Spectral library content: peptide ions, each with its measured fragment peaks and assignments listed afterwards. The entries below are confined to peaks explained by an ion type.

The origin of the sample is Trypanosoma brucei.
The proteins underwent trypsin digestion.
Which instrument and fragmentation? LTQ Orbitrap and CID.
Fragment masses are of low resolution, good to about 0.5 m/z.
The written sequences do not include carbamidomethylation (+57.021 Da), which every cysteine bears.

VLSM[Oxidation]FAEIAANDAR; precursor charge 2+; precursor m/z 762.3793
475.35 410 y4
546.49 842 y5
617.58 752 y6
730.36 999 y7
731.37 190 y7 13C
753.48 733 precursor-H2O++
859.58 379 y8
907.43 579 b8
978.30 589 b9
Certainty: 99%

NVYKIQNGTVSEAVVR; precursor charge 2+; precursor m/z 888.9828
377.27 207 b3
444.52 201 y4
600.50 242 b5-H2O
618.34 283 b5
660.47 366 y6
701.18 638 y13++
746.60 164 b6
759.60 167 y7
782.62 970 y14++
832.07 172 y15++
843.38 239 b7-NH3
860.49 501 b7 or y8
880.23 296 precursor-H2O++
917.55 685 y9 or b8
1001.62 116 b9-NH3
1031.72 637 y10
1032.78 181 y10 13C
1100.63 116 b10-NH3
1142.66 257 y11-NH3
1159.60 999 y11
1160.56 334 y11 13C
1204.58 107 b11
1272.78 751 y12
1273.68 349 y12 13C
1485.88 118 b14-H2O
1602.83 120 b15
Certainty: 99%